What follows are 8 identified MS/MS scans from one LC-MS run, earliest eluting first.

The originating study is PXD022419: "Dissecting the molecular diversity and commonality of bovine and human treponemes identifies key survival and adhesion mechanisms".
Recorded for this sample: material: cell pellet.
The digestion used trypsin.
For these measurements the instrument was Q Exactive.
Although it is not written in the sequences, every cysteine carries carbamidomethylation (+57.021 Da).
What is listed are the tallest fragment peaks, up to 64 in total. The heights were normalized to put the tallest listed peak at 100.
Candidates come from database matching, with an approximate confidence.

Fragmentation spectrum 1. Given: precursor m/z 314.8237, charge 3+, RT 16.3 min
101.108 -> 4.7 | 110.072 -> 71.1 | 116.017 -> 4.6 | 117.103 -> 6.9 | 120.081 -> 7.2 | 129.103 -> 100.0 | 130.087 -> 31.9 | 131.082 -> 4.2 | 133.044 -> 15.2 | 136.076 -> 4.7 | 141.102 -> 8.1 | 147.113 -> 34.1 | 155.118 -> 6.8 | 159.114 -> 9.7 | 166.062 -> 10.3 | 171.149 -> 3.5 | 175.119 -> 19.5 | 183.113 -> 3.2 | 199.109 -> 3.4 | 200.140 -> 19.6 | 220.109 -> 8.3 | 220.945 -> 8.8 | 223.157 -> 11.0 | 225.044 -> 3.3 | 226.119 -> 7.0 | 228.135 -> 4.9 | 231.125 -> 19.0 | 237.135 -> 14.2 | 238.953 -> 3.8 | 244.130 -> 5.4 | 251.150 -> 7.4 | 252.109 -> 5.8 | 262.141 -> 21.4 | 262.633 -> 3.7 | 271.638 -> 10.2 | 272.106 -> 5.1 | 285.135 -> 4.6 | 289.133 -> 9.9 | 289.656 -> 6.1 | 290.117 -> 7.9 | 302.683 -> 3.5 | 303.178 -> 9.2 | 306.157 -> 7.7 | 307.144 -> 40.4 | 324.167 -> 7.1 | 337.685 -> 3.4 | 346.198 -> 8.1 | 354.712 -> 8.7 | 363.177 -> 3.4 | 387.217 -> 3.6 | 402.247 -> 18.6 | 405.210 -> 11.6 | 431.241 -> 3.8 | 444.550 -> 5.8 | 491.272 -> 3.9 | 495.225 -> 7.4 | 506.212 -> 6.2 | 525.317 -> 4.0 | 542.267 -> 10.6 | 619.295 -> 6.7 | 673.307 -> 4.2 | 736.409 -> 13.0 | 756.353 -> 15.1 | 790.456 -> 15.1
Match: SVHIEDDK (0.99)
Precursor mass error: +4.1 ppm
Labelled peaks: 147.113: y1; 262.141: y2; 506.212: y4; 619.295: y5; 756.353: y6; 324.167: b3; 129.103: y1-H2O; 130.087: y1-NH3; 244.130: y2-H2O; 306.157: b3-H2O; 159.114: a2; 101.108: imm. K; 110.072: imm. H

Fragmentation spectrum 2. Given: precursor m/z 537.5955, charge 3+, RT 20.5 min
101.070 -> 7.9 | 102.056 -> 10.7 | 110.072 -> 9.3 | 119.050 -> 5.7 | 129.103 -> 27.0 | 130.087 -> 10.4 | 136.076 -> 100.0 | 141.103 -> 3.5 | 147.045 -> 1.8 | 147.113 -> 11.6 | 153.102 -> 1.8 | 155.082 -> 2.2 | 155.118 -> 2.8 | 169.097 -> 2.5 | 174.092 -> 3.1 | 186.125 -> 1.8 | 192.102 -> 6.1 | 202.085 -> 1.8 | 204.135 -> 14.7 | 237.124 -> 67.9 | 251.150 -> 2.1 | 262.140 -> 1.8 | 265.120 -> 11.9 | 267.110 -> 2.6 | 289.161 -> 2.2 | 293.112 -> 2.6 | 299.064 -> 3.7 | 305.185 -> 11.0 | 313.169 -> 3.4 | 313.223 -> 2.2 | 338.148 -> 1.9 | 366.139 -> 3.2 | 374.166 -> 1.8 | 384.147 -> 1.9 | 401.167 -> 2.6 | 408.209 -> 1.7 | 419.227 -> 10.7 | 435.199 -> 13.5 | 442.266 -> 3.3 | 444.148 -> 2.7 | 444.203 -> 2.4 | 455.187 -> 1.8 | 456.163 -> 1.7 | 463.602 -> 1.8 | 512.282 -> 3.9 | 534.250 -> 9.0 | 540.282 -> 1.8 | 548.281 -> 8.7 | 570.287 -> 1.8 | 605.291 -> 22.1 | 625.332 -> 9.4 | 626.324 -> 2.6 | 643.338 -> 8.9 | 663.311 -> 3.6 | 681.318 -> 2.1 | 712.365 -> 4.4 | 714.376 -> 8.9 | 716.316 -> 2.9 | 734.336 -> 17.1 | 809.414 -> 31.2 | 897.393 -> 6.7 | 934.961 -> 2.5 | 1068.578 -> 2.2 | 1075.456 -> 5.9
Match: KLAENSAYEADNTGK (0.99)
Precursor mass error: +3.9 ppm
Labelled peaks: 147.113: y1; 204.135: y2; 305.185: y3; 419.227: y4; 534.250: y5; 605.291: y6; 734.336: y7; 897.393: y8; 313.223: b3; 442.266: b4; 643.338: b6; 714.376: b7; 129.103: y1-H2O; 130.087: y1-NH3; 186.125: y2-H2O; 716.316: y7-H2O; 625.332: b6-H2O; 626.324: b6-NH3; 313.169: b6-H2O²⁺; 265.120: YE-CO internal; 293.112: YE internal; 102.056: imm. E; 136.076: imm. Y

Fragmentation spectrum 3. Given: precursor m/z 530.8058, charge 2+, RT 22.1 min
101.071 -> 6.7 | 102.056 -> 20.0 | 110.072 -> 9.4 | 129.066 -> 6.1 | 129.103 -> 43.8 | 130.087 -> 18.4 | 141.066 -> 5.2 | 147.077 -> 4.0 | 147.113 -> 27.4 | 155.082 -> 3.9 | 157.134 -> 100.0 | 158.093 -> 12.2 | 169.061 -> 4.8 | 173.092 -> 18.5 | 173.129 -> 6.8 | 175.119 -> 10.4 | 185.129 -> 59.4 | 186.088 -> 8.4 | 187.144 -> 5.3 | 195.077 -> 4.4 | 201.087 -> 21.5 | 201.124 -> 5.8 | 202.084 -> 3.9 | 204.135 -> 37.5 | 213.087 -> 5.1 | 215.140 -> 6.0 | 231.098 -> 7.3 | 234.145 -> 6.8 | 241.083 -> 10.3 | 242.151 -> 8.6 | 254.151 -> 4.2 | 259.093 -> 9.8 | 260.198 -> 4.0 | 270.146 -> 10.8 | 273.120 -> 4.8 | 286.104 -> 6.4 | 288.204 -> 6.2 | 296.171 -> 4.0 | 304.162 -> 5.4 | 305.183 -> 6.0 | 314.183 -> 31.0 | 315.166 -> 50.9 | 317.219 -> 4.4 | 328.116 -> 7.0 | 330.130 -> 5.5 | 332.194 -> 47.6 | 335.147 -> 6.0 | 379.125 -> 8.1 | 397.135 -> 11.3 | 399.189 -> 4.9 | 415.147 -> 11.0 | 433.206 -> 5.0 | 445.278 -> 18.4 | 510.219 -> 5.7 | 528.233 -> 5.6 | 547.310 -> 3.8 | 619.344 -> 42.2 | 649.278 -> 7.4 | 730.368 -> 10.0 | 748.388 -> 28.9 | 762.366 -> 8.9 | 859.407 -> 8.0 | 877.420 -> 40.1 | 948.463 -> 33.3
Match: NSALKEIASK (0.90)
Precursor mass error: +4.4 ppm
Labelled peaks: 147.113: y1; 234.145: y2; 305.183: y3; 547.310: y5; 202.084: b2; 273.120: b3; 129.103: y1-H2O; 130.087: y1-NH3; 102.056: imm. E
Probable co-eluting peptide: LAEESSIQGK (2+), giving 185.129: b2; 204.135: y2; 332.194: y3; 445.278: y4; 619.344: y6; 730.368: b7; 748.388: y7; 948.463: y9

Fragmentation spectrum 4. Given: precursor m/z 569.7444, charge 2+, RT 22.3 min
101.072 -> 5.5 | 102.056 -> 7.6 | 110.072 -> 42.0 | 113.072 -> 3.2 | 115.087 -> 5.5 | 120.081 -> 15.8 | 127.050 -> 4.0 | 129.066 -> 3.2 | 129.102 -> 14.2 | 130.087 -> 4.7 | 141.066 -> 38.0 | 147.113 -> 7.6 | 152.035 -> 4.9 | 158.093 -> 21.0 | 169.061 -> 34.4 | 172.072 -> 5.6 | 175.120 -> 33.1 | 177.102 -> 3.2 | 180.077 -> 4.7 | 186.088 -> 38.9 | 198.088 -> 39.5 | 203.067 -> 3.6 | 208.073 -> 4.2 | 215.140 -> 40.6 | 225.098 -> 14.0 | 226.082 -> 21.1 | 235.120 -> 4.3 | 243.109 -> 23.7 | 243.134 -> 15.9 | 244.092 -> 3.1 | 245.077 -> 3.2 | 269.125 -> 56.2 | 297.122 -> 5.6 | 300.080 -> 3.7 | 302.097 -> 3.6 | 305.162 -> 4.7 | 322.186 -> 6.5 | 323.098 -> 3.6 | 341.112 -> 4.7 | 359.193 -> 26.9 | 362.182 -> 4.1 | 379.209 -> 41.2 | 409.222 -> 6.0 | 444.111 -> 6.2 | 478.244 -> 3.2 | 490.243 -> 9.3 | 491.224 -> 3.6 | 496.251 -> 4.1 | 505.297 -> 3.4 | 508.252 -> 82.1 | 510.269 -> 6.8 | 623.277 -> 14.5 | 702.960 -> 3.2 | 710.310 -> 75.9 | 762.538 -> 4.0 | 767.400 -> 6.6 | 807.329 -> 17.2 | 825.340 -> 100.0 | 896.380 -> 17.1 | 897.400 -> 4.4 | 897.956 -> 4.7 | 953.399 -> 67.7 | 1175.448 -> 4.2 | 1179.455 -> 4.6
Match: ANGADSDEGFR (0.99)
Precursor mass error: +4.9 ppm
Labelled peaks: 175.120: y1; 322.186: y2; 379.209: y3; 508.252: y4; 623.277: y5; 710.310: y6; 825.340: y7; 896.380: y8; 953.399: y9; 186.088: b2; 243.109: b3; 305.162: y2-NH3; 362.182: y3-NH3; 490.243: y4-H2O; 491.224: y4-NH3; 807.329: y7-H2O; 169.061: b2-NH3; 225.098: b3-H2O; 226.082: b3-NH3; 297.122: b4-NH3; 158.093: a2; 101.072: GA-CO internal; 129.066: GA internal; 172.072: NG internal; 203.067: DS internal; 244.092: GAD internal; 245.077: DE internal; 302.097: DEG internal; 102.056: imm. E; 120.081: imm. F

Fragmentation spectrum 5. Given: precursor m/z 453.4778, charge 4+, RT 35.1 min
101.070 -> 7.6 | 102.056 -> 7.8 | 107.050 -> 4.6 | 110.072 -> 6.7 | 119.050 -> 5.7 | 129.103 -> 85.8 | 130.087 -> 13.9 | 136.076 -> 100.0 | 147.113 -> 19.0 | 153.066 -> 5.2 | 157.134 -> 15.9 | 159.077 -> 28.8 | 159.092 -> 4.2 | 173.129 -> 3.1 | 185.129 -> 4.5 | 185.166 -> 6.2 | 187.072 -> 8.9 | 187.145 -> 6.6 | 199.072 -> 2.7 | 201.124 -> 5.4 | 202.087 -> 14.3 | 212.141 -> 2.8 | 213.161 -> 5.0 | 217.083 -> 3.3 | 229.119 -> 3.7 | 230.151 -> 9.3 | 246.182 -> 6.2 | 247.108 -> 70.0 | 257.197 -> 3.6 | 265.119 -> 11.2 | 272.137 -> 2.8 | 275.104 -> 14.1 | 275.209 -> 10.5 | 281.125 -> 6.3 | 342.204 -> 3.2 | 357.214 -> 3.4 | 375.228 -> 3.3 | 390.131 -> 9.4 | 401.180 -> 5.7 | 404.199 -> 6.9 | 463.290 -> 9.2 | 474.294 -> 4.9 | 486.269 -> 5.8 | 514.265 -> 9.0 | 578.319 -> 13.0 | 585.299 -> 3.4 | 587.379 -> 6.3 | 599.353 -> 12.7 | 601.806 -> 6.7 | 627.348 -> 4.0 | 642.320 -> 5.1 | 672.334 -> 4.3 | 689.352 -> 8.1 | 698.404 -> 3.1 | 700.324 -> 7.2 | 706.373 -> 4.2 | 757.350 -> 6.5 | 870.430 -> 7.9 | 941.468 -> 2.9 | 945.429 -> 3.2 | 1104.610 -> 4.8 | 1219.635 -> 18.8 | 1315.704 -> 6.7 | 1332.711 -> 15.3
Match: EYDALDREIQDSTKK (0.99)
Precursor mass error: +4.2 ppm
Labelled peaks: 147.113: y1; 275.209: y2; 463.290: y4; 578.319: y5; 706.373: y6; 1104.610: y9; 1219.635: y10; 1332.711: y11; 129.103: y1-H2O; 130.087: y1-NH3; 257.197: y2-H2O; 689.352: y6-NH3; 601.806: y10-NH3²⁺; 1315.704: y11-NH3; 275.104: b2-H2O; 390.131: b3-H2O; 102.056: a1; 265.119: a2; 401.180: DRE internal; 514.265: LDRE internal; 101.070: imm. Q; 136.076: imm. Y

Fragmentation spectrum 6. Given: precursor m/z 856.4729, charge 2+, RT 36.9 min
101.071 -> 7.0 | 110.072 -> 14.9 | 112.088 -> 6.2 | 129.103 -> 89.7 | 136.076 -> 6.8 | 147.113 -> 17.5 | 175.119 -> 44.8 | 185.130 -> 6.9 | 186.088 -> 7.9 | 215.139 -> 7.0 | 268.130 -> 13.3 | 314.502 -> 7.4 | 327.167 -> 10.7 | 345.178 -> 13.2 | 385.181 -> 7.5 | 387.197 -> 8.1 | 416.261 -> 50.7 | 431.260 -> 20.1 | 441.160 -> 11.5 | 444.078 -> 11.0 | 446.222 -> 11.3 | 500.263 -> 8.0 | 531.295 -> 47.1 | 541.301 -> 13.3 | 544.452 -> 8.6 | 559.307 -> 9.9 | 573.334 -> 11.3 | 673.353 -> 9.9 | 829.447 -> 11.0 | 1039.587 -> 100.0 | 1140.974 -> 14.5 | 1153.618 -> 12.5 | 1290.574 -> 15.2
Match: SKETLNPLANAQAQVK (0.90)
Precursor mass error: +2.8 ppm
Labelled peaks: 147.113: y1; 573.334: y5; 829.447: y8; 1039.587: y10; 1153.618: y11; 345.178: b3; 446.222: b4; 559.307: b5; 673.353: b6; 129.103: y1-H2O; 327.167: b3-H2O; 541.301: b5-H2O; 385.181: ANAQ internal; 101.071: imm. Q

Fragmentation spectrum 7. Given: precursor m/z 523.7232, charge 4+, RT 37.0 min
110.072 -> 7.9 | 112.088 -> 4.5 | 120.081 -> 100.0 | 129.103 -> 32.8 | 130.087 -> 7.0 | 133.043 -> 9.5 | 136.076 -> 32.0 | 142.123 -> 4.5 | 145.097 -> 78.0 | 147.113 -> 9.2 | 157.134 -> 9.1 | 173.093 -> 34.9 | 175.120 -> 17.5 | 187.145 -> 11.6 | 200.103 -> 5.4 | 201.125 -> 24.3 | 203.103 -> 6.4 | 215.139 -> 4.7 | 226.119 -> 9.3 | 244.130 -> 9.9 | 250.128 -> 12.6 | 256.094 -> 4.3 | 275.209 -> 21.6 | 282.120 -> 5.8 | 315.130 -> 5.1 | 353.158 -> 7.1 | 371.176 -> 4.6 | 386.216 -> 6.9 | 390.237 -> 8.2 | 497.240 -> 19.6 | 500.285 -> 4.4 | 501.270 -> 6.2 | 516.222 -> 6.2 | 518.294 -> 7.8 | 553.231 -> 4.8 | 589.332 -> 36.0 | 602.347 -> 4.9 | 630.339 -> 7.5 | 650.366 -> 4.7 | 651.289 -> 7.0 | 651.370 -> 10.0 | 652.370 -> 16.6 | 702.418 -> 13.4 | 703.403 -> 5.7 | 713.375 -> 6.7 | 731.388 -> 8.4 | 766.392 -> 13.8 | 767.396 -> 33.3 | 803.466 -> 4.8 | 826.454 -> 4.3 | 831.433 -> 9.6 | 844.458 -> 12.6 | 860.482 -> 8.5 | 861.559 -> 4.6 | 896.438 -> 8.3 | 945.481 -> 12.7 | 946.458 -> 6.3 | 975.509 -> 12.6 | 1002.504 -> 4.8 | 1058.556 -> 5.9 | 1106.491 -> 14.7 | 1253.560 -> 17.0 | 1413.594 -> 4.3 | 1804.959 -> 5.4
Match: SGHAYYCFCDEERLER (0.99)
Precursor mass error: +3.0 ppm
Labelled peaks: 175.120: y1; 831.433: y6; 946.458: y7; 1106.491: y8; 1253.560: y9; 1413.594: y10; 282.120: b3; 353.158: b4; 516.222: b5; 110.072: imm. H; 112.088: imm. R-NH3; 120.081: imm. F; 133.043: imm. C(cam); 136.076: imm. Y
Probable co-eluting peptide: TALTQRPFTVDGTIAQDKK (4+), giving 147.113: y1; 173.093: b2; 275.209: y2; 390.237: y3; 518.294: y4; 589.332: y5; 702.418: y6; 803.466: y7; 860.482: y8; 975.509: y9; 1804.959: y16

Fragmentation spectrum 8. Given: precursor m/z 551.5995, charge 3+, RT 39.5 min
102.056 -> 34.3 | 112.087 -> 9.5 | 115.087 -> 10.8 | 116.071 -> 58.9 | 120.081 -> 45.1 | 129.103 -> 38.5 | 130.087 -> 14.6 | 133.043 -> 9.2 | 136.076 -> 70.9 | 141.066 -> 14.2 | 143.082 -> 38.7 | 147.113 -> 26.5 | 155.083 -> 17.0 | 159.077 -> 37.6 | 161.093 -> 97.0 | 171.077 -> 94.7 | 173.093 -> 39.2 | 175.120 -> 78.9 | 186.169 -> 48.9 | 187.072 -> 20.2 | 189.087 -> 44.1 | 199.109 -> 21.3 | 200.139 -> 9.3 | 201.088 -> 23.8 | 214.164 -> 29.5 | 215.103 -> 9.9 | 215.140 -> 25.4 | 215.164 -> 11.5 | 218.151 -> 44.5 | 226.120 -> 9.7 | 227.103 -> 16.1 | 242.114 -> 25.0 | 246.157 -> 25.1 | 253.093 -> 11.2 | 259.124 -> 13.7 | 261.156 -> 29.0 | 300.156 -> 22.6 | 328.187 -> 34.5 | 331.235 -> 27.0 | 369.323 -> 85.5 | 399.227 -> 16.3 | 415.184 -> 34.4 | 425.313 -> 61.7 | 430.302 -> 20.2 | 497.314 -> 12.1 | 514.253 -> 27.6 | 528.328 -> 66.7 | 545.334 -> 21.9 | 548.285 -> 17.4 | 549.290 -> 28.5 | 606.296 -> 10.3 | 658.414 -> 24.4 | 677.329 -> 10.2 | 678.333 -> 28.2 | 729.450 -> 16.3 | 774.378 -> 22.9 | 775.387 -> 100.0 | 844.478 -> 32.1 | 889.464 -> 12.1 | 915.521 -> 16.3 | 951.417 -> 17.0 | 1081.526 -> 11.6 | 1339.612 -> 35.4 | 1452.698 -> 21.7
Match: AEIEEIYERESER (0.90)
Precursor mass error: +4.7 ppm
Labelled peaks: 175.120: y1; 1081.526: y8; 1339.612: y10; 1452.698: y11; 201.088: b2; 951.417: y7-NH3; 173.093: a2; 102.056: imm. E; 112.087: imm. R-NH3; 136.076: imm. Y